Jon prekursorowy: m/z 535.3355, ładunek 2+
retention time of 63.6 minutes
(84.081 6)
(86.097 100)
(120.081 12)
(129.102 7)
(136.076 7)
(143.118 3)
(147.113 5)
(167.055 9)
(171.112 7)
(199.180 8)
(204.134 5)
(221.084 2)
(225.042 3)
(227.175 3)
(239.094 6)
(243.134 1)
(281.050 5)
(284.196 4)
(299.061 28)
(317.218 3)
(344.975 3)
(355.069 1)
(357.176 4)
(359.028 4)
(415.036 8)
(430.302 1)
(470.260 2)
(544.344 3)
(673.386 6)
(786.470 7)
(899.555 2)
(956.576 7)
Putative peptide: IGIIENLLGK
Probability correct: 99%
Runners-up: nothing close
Molecular formula: C49H88N12O14; Calculated mass: 1068.6543 Da; Mass error: +2.0 ppm; Cleavages seen: 9 of 9
Fragment matches: 86.097 -> L/I immonium, 199.180 -> internal-II-CO, 786.470 -> y7, 171.112 -> b2, 129.102 -> y1-H2O, 956.576 -> y9, 673.386 -> y6, 84.081 -> K-NH3 immonium, 204.134 -> y2, 147.113 -> y1, 284.196 -> b3, 357.176 -> internal-IEN, 143.118 -> a2, 227.175 -> internal-II, 317.218 -> y3, 544.344 -> y5, 470.260 -> internal-IIEN, 899.555 -> y8, 430.302 -> y4, 243.134 -> internal-IE

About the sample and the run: The protease used was trypsin. Instrument: Q Exactive HF.